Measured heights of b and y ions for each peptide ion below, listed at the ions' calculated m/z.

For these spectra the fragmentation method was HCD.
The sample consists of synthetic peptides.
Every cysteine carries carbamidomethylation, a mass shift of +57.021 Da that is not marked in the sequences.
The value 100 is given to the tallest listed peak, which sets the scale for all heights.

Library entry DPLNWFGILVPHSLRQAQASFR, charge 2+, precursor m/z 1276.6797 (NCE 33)
175.119 4 y1
440.214 3 b4
626.293 1 b5
699.373 2 y12(2+)
890.502 1 y16(2+)
943.467 1 b8
964.037 1 y17(2+)
1057.076 1 y18(2+)
1114.098 1 y19(2+)
1170.640 2 y20(2+)
1219.166 100 y21(2+)

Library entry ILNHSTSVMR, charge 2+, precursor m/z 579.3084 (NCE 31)
175.119 15 y1
227.175 23 b2
306.159 4 y2
341.218 8 b3
405.228 3 y3
409.203 57 y7(2+)
466.224 83 y8(2+)
478.277 6 b4
492.260 11 y4
522.766 50 y9(2+)
565.309 5 b5
593.308 32 y5
680.340 100 y6
753.389 1 b7
817.398 51 y7
852.457 2 b8
931.441 67 y8
1044.526 7 y9

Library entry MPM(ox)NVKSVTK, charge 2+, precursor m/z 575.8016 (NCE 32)
147.113 17 y1
229.101 2 b2
248.160 11 y2
347.229 2 y3
376.136 2 b3
434.261 5 y4
461.755 10 y8(2+)
510.281 100 y9(2+)
562.356 8 y5
589.247 4 b5
661.424 4 y6
717.342 2 b6
775.467 13 y7
903.443 3 b8
922.503 11 y8
1004.490 2 b9
1019.555 9 y9

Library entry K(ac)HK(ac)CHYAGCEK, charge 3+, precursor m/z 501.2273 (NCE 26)
147.113 19 y1
276.155 5 y2
308.172 47 b2
364.158 5 y6(2+)
388.187 63 b5(2+)
432.687 15 y7(2+)
436.186 1 y3
469.719 40 b6(2+)
478.277 11 b3
493.208 27 y4
505.237 20 b7(2+)
512.702 21 y8(2+)
533.748 11 b8(2+)
564.245 72 y5
597.755 100 y9(2+)
613.763 19 b9(2+)
638.308 9 b4
666.285 69 y10(2+)
678.285 37 b10(2+)
727.308 50 y6
775.367 18 b5
864.367 6 y7
1009.467 1 b7
1024.397 1 y8

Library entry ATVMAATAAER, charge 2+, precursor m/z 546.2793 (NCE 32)
173.092 19 b2
175.119 30 y1
272.160 14 b3
304.162 4 y2
375.199 10 y3
403.201 5 b4
446.236 17 y4
474.238 2 b5
547.283 37 y5
618.321 67 y6
689.358 100 y7
820.398 85 y8
919.467 21 y9

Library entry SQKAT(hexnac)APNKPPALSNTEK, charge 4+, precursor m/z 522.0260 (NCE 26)
147.113 2 y1
216.098 17 b2
344.193 5 b3
415.230 9 b4
432.570 6 y12(3+)
478.756 100 y9(2+)
491.246 1 y4
542.803 5 y10(2+)
570.300 1 b15(3+)
578.278 6 y5
648.351 25 y12(2+)
683.870 8 y13(2+)
691.362 3 y6
762.399 2 y7
859.452 17 y8
956.505 38 y9

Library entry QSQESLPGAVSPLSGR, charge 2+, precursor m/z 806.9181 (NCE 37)
175.119 4 y1
216.098 8 b2
232.140 2 y2
319.172 2 y3
344.156 3 b3
470.764 1 y10(2+)
473.199 1 b4
529.309 11 y5
616.341 11 y6
715.410 6 y7
786.447 3 y8
843.468 8 y9
940.521 100 y10
1053.605 7 y11
1140.637 10 y12
1269.680 5 y13
1397.738 2 y14

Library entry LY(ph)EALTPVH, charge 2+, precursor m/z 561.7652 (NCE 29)
156.077 100 y1
255.145 6 y2
352.198 98 y3
357.121 79 b2
453.246 41 y4
486.164 38 b3
557.201 51 b4
566.330 18 y5
637.367 22 y6
670.285 9 b5
766.409 47 y7
1009.439 37 y8

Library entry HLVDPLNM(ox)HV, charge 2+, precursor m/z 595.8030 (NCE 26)
251.150 100 b2
255.145 19 y2
350.219 22 b3
395.216 2 b7(2+)
402.181 7 y3
465.246 56 b4
468.734 5 b8(2+)
516.224 7 y4
537.263 24 b9(2+)
675.382 5 b6
726.360 80 y6
789.425 7 b7
841.387 26 y7
936.461 16 b8
940.456 72 y8
1053.540 19 y9

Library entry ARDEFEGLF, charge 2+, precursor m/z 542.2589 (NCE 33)
166.086 52 y1
228.146 1 b2
279.170 4 y2
343.172 2 b3
374.667 1 b6(2+)
403.177 1 b7(2+)
472.215 7 b4
619.283 8 b5
748.326 17 b6
805.348 100 b7
918.432 41 b8

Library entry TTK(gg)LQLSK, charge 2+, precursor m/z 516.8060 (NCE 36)
147.113 81 y1
203.103 28 b2
234.145 84 y2
347.229 57 y3
445.241 16 b3
466.282 17 y7(2+)
475.287 39 y4
588.372 100 y5
830.509 67 y6
931.557 15 y7

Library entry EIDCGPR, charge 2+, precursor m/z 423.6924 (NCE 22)
175.119 15 y1
243.134 30 b2
245.116 13 y4(2+)
272.172 36 y2
302.629 49 y5(2+)
329.193 100 y3
358.161 4 b3
359.171 3 y6(2+)
489.224 53 y4
717.335 3 y6